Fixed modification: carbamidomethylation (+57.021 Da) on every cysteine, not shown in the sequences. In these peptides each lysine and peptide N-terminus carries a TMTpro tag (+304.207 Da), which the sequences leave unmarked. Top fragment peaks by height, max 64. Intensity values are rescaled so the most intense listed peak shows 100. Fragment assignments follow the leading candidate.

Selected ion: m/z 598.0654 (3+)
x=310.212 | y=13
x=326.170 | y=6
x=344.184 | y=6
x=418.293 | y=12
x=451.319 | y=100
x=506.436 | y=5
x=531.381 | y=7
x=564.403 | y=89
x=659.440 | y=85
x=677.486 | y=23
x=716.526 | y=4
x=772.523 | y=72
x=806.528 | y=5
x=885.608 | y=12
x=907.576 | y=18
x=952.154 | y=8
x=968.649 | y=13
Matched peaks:
| m/z | ion |
|---|---|
| 451.32 | y1 +K |
| 564.40 | y2 +I |
| 677.49 | y3 +L |
| 806.53 | y4 +E |
| 907.58 | y5 +T |
| 418.29 | b1 +I |
| 531.38 | b2 +L |
| 659.44 | b3 +Q |
| 772.52 | b4 +I |
| 885.61 | b5 +I |
| 968.65 | b6-H2O |
Best match: ILQIITELIK
Probability: 99%
PTMs: only the fixed ones; Calculated mass: 1791.1731 Da; Cleavages seen: 9 of 9; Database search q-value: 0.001; Taxon: Homo sapiens

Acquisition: The biological material was derived from Homo sapiens. The sample: run type: fraction series; extract: whole proteome (no phospho-enrichment); tmt channels: vehicle (DMSO) or ALK inhibitor (AL1), monoculture or coculture with fibroblasts, 4 replicates each; fraction: 20. The sample was digested using trypsin. Acquisition was done on Q Exactive.